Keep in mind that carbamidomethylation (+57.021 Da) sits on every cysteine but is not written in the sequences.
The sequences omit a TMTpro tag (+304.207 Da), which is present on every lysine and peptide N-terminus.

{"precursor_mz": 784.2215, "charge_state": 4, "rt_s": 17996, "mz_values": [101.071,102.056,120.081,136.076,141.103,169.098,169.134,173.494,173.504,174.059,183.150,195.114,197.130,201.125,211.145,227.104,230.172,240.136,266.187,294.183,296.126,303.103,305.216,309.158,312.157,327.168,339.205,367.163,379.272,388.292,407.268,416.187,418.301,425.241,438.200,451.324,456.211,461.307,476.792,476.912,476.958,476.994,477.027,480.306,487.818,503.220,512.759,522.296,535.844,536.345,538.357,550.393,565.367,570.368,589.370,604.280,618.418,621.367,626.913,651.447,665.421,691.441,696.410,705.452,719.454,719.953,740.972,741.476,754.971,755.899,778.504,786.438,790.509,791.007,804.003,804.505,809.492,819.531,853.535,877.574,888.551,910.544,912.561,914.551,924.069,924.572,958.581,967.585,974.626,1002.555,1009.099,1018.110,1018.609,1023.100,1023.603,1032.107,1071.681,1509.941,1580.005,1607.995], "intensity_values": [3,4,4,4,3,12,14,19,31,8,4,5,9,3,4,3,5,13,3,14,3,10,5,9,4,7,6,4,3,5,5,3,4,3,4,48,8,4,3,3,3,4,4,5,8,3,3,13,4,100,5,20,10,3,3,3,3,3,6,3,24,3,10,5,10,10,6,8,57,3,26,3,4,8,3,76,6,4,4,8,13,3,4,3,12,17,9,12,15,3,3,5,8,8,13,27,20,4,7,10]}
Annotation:
mz,ion
536.35,y7 2+
804.51,b14 2+
754.97,b13 2+
451.32,y1
1032.11,b19 2+
778.50,y4
665.42,y3
1071.68,y7
550.39,y2
924.57,b17 2+ 13C
974.63,y6
294.18,int(PPV)
169.13,int(VP-CO)
888.55,b16 2+
522.30,int(PPVLD)
240.14,int(PAA)
1023.60,b19-NH3 2+
967.59,b18 2+
924.07,b17 2+
169.10,int(PA)
719.95,b12 2+ 13C
1608.00,b14
719.45,b12 2+
958.58,b18-H2O 2+
197.13,int(VP)
487.82,y6 2+
1023.10,b19-H2O 2+
456.21,int(PAASE)
877.57,y5
1580.01,a14
327.17,int(PAAS)
339.21,int(AVPA)
626.91,b10 2+
195.11,int(PP)
407.27,int(PPVL)
305.22,cleaved tag
461.31,b2
211.15,int(PL)
183.15,int(PL-CO)
102.06,immonium E
912.56,b7-NH3
141.10,int(PA-CO)
621.37,int(PPVLDV)
227.10,int(EP)
570.37,b9 2+
425.24,int(PVLD)
589.37,b4
101.07,immonium Q
Suggested sequence: GVAGALRPLLQGAVPAASEPPVLDVK (near certain)
Molecular formula: C130[13C]14H243N33[15N]4O39
Calculated mass: 3132.8520 Da
Mass error: +1.6 ppm
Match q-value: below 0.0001
Source protein: Cytochrome b-c1 complex subunit Rieske, mitochondrial (Uqcrfs1, Q9CR68)
Location: 21-46
Measured neutral mass: 3132.857 Da
Order taken from the database: G1-V2, A3-G4, A5-L9, Q11-G12, P15-A16

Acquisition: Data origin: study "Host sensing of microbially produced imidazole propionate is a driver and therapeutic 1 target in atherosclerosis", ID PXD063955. The biological source of the sample is Mus musculus. Proteins were proteolysed with trypsin. The spectra come from Orbitrap Fusion, and fragmentation was by HCD.